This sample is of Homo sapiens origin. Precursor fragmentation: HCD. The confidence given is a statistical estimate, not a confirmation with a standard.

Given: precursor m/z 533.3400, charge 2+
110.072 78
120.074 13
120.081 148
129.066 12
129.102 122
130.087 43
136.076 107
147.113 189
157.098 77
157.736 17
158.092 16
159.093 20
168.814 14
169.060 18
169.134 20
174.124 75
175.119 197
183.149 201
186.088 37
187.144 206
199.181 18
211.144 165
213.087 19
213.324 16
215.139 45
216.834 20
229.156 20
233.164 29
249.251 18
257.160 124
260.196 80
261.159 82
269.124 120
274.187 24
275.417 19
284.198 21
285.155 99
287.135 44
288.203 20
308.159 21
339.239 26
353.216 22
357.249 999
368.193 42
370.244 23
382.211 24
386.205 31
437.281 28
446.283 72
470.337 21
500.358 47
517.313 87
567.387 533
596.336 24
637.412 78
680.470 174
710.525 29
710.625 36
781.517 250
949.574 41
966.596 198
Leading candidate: VGQTLPIPLK, probable, 90%
Molecular formula: C50H88N12O13 | Precursor error: +5.7 ppm | Matched intensity: 74% | Cleavages seen: 9 of 9 | From protein: Glucokinase regulatory protein (GCKR, Q14397)
Fragment ions:
  129.10 a2
  130.09 y1-17
  147.11 y1
  157.10 b2
  158.09 int GQ-28
  183.15 int LP-28
  186.09 int GQ
  187.14 int TL-28
  211.14 int LP
  215.14 int TL
  257.16 a3
  260.20 y2
  269.12 int GQT-18
  284.20 y5^2
  285.16 b3
  287.14 int GQT
  339.24 y3-18
  357.25 y3
  368.19 b4-18
  386.21 b4
  446.28 y8-18^2
  470.34 y4
  567.39 y5
  596.34 b6
  680.47 y6
  781.52 y7
  949.57 y9-17
  966.60 y9